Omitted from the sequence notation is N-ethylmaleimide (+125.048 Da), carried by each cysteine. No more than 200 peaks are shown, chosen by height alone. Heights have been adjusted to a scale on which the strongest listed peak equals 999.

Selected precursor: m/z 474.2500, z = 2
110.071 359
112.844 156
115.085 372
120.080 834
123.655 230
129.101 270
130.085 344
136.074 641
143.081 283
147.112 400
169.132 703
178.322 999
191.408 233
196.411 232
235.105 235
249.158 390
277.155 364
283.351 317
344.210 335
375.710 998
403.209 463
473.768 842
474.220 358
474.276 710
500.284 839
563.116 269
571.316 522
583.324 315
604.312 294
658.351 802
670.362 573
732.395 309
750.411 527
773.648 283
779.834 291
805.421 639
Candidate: AAFSAPQGAK
Conf.: 0.99
Chemical formula: C42H66N12O13
Mass error: -1.9 ppm
Matched intensity: 34%
Protein's organism: Rhodotorula toruloides
Observed mass: 946.485 Da
Residues whose order the peaks leave open: P6-A9
Explained peaks:
y1	147.112
y5	500.284
y6	571.316
y7	658.351
y8	805.421
y8++	403.209
b2	143.081
y1-H2O	129.101
y1-NH3	130.085
a2	115.085
imm F	120.080

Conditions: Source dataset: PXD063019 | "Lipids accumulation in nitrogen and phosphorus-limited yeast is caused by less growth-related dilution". Organisms in this study: Yarrowia lipolytica and Rhodotorula toruloides. Sample conditions: strain: IFO0880; material: cells; method: label-free data-dependent acquisition, Orbitrap Fusion Lumos. Digested with trypsin. The spectra were recorded with HCD fragmentation.